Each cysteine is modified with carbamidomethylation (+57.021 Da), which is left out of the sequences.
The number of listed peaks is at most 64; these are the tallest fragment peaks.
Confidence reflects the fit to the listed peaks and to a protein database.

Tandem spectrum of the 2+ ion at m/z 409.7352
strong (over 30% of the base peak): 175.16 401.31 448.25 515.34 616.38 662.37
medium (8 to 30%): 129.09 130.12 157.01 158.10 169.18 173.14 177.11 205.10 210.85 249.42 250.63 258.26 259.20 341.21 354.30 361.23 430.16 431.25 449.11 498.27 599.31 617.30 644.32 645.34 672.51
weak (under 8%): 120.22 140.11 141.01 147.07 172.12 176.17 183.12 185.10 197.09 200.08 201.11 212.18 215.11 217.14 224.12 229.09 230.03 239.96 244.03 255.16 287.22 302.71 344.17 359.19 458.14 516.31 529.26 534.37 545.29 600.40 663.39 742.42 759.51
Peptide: RFGSPVR 99%
Precursor error: -0.0 ppm
Intensity explained: 55%
Bond coverage: 6 of 6
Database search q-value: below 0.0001
Source protein: Polyphosphate kinase (ppk, A0QUZ3)
Residues: 308-314
Observed mass: 817.456 Da
Fragment ions:
imm(F) 120.22
a1+ 129.09
y1-NH3+ 158.10
y1+ 175.16
y5++ 258.26
b2-NH3+ 287.22
b3-NH3+ 344.17
y3-NH3+ 354.30
b3+ 361.23
b4-H2O+ 430.16
b4-NH3+ 431.25
b4+ 448.25
b4+ isotope 449.11
y5-NH3+ 498.27
y5+ 515.34
y5+ isotope 516.31
b5+ 545.29
a6+ 616.38
b6+ 644.32
y6+ 662.37
y6+ isotope 663.39

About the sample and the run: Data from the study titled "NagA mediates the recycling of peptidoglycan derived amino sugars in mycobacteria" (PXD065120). The sample was taken from Mycolicibacterium smegmatis. Conditions of this sample: material: whole cells; medium: Middlebrook 7H9; time: mid-exponential phase (OD600 0.8); genotype: wild type. Protein digestion was performed with trypsin. The spectra were recorded on Orbitrap Fusion. Low-resolution MS/MS; allow 0.5 m/z on fragment masses.